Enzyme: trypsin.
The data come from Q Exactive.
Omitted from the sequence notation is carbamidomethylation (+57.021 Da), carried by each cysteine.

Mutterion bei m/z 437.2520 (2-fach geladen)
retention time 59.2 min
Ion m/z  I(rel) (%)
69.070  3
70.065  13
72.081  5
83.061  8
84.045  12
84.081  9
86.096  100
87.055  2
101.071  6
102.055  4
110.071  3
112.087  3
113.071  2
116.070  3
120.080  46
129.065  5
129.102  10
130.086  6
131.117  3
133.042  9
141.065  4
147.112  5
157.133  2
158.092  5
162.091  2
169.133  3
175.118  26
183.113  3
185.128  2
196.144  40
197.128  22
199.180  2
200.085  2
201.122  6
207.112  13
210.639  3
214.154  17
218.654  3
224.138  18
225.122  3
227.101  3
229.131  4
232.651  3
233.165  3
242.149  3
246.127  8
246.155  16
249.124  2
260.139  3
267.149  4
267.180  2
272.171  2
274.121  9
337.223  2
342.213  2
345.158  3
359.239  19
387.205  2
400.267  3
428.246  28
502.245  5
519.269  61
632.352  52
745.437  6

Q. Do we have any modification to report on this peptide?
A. Negative.

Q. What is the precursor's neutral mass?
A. The neutral mass is 872.489 Da, from (m/z − 1.00728) × 2.

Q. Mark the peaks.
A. 175.118 = y1+, 246.155 = y2+, 359.239 = y3+, 519.269 = y4+, 260.139 = y4++, 632.352 = y5+, 745.437 = y6+, 242.149 = b2+, 158.092 = y1-NH3+, 229.131 = y2-NH3+, 342.213 = y3-NH3+, 502.245 = y4-NH3+, 224.138 = b2-H2O+, 225.122 = b2-NH3+, 337.223 = b3-H2O+, 101.071 = a1+, 214.154 = a2+, 428.246 = precursor-H2O++, 157.133 = internal-LA-CO, 185.128 = internal-LA, 246.127 = internal-IC-CO, 274.121 = internal-IC, 345.158 = internal-CLA, 387.205 = internal-LIC, 84.045 = immonium Q-NH3, 86.096 = immonium L/I, 112.087 = immonium R-NH3, 133.042 = immonium C(cam)

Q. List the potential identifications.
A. QLICLAR, near certain

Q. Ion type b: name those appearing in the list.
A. b2.

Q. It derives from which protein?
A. ABC-type glutathione-S-conjugate transporter (MEDL_58074, A0A8S3UR05), residues 1597 to 1603; number of other genes with the same peptide: 12.

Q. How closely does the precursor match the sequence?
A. Referenced to the computed m/z of 437.2524, the error is -0.9 ppm.

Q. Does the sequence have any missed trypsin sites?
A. Zero.